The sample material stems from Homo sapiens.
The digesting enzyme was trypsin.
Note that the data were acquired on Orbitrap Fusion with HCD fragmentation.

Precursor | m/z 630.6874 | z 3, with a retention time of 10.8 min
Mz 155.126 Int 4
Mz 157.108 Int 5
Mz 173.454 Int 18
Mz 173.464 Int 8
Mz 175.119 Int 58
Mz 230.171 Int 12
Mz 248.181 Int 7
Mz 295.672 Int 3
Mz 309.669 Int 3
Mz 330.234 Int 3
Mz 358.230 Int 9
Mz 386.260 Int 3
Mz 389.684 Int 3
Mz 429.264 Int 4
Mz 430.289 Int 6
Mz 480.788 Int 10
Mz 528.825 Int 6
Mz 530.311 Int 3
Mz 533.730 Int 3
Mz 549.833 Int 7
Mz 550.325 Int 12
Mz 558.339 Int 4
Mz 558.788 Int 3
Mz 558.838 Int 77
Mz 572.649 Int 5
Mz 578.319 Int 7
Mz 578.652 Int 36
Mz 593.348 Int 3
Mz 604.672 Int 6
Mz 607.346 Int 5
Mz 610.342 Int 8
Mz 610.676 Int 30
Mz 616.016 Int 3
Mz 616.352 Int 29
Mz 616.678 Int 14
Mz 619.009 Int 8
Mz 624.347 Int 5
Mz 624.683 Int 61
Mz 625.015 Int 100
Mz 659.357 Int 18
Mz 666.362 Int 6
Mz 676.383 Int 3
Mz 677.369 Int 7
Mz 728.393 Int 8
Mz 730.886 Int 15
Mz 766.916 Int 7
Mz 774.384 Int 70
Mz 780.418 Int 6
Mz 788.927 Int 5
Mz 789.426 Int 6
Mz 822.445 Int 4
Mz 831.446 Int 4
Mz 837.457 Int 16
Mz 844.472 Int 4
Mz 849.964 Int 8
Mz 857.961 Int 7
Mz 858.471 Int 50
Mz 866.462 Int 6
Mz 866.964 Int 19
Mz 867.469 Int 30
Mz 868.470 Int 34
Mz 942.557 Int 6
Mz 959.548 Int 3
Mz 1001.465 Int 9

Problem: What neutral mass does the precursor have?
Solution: 1889.040 Da [(m/z − 1.00728) × 3].

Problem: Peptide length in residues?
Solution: The peptide is 12 residues long.

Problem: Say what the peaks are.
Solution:
y1: 175.12
y3: 430.29
y7^2: 558.84
y8^2: 616.35
y11^2: 766.92
b1: 358.23
b2: 429.26
b3: 530.31
b4: 659.36
b5: 774.38
b8^2: 666.36
b9^2: 730.89
b10^2: 780.42
b11^2: 858.47
y1-H2O: 157.11
y7-H2O^2: 549.83
y7-NH3^2: 550.33
y8-H2O^2: 607.35
b11-NH3^2: 849.96
a1: 330.23
parent-H2O^3: 624.68
parent-NH3^3: 625.02
tag ion: 230.17

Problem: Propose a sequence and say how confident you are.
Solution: (+229.16)-QATEN(+0.98)AK(+229.16)EEVRR
Estimated confidence: almost certain
Could also be: none

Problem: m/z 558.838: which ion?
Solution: m/z 558.838: y7^2, the last 7 residues (AKEEVRR), charge 2+.

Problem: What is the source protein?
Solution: Elongation factor 1-gamma (EEF1G, P26641), residues 126 to 137.

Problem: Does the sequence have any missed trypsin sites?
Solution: After K7 and R11; 2 in total.